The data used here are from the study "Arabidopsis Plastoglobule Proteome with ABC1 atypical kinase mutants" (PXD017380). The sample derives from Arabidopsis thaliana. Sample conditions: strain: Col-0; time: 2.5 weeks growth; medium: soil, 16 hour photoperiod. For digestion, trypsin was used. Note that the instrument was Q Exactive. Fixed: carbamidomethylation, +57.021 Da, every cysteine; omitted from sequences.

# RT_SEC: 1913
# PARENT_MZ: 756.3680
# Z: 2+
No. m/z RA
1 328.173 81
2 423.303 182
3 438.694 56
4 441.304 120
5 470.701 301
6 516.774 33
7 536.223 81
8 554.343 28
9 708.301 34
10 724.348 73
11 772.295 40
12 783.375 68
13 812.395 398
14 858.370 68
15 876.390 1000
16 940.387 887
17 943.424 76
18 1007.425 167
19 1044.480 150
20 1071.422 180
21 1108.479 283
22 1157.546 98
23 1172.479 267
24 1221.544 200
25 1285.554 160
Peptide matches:
- LILTMPASM[+15.9949]SM[+15.9949]ER (90%)
Modifications: oxidation on M9 and oxidation on M11
Calculated mass: 1510.7194 Da
Mass error: +1.4 ppm
Explained intensity: 75%
Bonds covered: 5 of 12
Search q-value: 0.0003
Neutral mass: 1510.721 Da
Order not fixed by the main ion series: P6-A7, S8-R13
Ions assigned:
423.30 b4-H2O
438.69 y8-CH4SO++
441.30 b4
470.70 y8++
536.22 y9++
554.34 b5-H2O
708.30 y6-CH4SO
772.30 y6
876.39 y8-CH4SO
940.39 y8
1007.43 y9-CH4SO
1071.42 y9
1108.48 y10-CH4SO
1172.48 y10
1285.55 y11